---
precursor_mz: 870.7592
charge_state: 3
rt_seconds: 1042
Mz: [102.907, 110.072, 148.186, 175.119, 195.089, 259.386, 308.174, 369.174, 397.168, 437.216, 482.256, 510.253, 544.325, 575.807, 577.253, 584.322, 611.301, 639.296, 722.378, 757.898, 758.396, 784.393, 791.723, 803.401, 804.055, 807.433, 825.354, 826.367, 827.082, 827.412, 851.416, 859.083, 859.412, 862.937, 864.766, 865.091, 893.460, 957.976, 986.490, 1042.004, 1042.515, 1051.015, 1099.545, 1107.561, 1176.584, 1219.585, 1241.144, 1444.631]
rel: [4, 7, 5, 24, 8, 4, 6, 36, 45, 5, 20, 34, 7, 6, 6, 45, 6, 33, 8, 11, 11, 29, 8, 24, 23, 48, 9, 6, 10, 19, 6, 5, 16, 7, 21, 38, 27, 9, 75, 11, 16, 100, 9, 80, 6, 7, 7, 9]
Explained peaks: 175.119 y1, 544.325 y5, 584.322 y12++, 722.378 y14++, 757.898 y15++, 807.433 y16++, 893.460 y18++, 957.976 y19++, 986.490 y20++, 1051.015 y21++, 1107.561 y22++, 784.393 y23+++, 803.401 y24+++, 827.082 y25+++, 397.168 b4, 510.253 b5, 639.296 b6, 825.354 b8, 575.807 y12-NH3++, 1042.004 y21-H2O++, 1042.515 y21-NH3++, 369.174 a4, 482.256 a5, 611.301 a6, 864.766 precursor-H2O+++, 865.091 precursor-NH3+++, 195.089 internal GH, 308.174 internal GHL, 437.216 internal GHLE, 110.072 imm. H, 758.396 y15++ M+1, 827.412 y25+++ M+1
Best candidate: MAGHLEGEGDVAFEPGQGAGRPGSKR
Match confidence: 90%
Modifications: none | Chemical formula: C109H172N36O37S | Precursor error: +5.9 ppm | Matched intensity: 87% | Backbone bonds with an ion: 14 of 25 | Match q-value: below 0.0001 | From protein: Uncharacterized protein (C3Y92_14325, A0A4P6HNU4) | Residues whose order the peaks leave open: G9-D10, F13-E14, P15-R21, P22-K25

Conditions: Sample conditions: material: cells; genotype: wild type; treatment: electron donor: methanol; dose: 20 mM; medium: sulfate basal medium with cobalt and vitamin B12; time: mid-exponential phase. enzyme=trypsin. Run on Orbitrap Exploris 480, fragmented with HCD.